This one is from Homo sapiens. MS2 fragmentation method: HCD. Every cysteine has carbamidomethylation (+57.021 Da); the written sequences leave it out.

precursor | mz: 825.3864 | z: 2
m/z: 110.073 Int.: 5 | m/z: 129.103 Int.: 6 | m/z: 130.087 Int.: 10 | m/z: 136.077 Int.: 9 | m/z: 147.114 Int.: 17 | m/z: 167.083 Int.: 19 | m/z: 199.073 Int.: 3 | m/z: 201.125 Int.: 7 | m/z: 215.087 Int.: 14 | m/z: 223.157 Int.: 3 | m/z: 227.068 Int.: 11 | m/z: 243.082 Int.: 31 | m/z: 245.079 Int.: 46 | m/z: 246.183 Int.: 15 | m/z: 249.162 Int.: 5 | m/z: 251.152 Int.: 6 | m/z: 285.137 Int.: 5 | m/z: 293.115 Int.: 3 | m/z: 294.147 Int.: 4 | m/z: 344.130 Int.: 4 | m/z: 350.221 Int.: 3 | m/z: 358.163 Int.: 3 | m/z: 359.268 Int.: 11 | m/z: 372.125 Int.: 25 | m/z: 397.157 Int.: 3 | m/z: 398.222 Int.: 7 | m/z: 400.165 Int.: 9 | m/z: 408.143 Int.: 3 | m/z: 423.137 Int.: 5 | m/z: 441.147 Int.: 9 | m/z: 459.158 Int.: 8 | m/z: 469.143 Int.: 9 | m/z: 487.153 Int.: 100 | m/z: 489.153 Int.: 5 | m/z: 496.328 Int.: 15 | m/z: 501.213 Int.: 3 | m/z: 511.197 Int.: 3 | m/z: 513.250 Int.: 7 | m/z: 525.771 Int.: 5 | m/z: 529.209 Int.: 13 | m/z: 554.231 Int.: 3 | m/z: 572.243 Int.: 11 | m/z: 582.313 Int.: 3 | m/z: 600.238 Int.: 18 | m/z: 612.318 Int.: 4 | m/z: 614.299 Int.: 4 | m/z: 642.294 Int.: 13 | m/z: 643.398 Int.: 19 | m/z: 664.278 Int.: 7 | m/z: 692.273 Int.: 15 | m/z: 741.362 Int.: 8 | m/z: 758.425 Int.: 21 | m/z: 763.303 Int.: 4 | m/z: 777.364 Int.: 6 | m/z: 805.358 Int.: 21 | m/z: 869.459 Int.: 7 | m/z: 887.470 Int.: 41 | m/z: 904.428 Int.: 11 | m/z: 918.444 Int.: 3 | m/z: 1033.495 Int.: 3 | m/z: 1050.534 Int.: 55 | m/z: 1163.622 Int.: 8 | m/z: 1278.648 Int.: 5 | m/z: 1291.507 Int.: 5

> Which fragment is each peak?
147.114 -> y1; 246.183 -> y2; 359.268 -> y3; 496.328 -> y4; 643.398 -> y5; 758.425 -> y6; 887.470 -> y7; 1050.534 -> y8; 525.771 -> y8++; 1163.622 -> y9; 582.313 -> y9++; 1278.648 -> y10; 243.082 -> b2; 372.125 -> b3; 487.153 -> b4; 600.238 -> b5; 763.303 -> b6; 1291.507 -> b10; 129.103 -> y1-H2O; 130.087 -> y1-NH3; 869.459 -> y7-H2O; 469.143 -> b4-H2O; 215.087 -> a2; 344.130 -> a3; 459.158 -> a4; 572.243 -> a5; 223.157 -> internal-HI-CO; 227.068 -> internal-ED-H2O; 245.079 -> internal-ED; 251.152 -> internal-HI; 285.137 -> internal-FH; 293.115 -> internal-YE; 350.221 -> internal-HIV; 358.163 -> internal-EDL; 398.222 -> internal-FHI; 400.165 -> internal-DFH; 408.143 -> internal-YED; 513.250 -> internal-DFHI; 529.209 -> internal-EDFH; 110.073 -> Imm-H; 136.077 -> Imm-Y

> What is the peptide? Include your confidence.
(-17.03)-QMEDLYEDFHIVK (99%)

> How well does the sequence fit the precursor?
Calc. m/z 825.3794, error +8.4 ppm.

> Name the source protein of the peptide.
ATPase GET3 (GET3, O43681), residues 305 to 317.